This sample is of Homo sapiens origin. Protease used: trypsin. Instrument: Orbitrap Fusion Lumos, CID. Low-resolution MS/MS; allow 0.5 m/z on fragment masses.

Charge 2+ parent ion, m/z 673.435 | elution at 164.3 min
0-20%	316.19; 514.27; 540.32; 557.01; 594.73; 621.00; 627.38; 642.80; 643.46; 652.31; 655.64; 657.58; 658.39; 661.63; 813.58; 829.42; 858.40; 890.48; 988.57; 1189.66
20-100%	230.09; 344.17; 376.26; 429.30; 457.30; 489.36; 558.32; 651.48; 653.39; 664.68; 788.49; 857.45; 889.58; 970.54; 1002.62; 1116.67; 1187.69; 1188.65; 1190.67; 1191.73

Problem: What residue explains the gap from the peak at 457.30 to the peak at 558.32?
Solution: The gap comes to 101.02. The residue that fits is threonine (T), residue mass 101.05.

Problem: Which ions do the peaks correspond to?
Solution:
  376.26 y1
  489.36 y2
  788.49 y4
  889.58 y5
  1002.62 y6
  344.17 b1
  457.30 b2
  558.32 b3
  857.45 b5
  970.54 b6
  658.39 y3-NH3
  540.32 b3-H2O
  653.39 b4-H2O
  316.19 a1
  429.30 a2
  643.46 a4
  829.42 a5
  664.68 precursor-H2O 2+
  858.40 b5 13C
  890.48 y5 13C

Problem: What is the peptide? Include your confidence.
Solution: [TMT6plex]-NITLWLK[TMT6plex] - 95%